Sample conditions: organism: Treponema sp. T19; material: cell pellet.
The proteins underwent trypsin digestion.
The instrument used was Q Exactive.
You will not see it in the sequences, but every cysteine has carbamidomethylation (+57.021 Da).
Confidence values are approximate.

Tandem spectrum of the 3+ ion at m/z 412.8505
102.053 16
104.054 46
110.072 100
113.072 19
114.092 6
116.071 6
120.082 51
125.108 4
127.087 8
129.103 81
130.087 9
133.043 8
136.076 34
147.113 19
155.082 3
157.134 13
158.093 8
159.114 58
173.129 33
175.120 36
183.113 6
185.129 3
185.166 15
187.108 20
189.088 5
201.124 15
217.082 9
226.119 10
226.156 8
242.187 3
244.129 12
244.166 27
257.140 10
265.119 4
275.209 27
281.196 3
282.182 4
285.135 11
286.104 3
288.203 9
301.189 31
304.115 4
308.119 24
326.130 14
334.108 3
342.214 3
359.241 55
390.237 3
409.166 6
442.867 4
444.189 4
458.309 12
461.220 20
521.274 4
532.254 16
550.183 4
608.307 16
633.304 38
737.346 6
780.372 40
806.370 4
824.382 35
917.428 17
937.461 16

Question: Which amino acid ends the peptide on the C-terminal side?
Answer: Lysine (K).

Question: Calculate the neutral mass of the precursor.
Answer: 1235.530 Da = 3 × (m/z − 1.00728).

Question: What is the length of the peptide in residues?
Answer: A total of 11 residues.

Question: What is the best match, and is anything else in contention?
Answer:
#1 MGMHFTACGPK: high, 99%

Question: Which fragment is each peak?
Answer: immonium H (110.072), y1-H2O (129.103), immonium F (120.082), immonium M (104.054), y7 (780.372), y6 (633.304), y3 (301.189), y2 (244.166), y4 (461.220), y1 (147.113), y8 (917.428), y5 (532.254), internal-GMH (326.130), y1-NH3 (130.087), y2-H2O (226.156), immonium C(cam) (133.043), y4-NH3 (444.189)
Likely co-fragmented peptide: LSVLSESMDKK/3 at m/z 412.89, with b2 (201.124), y2 (275.209), y3 (390.237), y4 (521.274), y5 (608.307), y7 (824.382), y8 (937.461)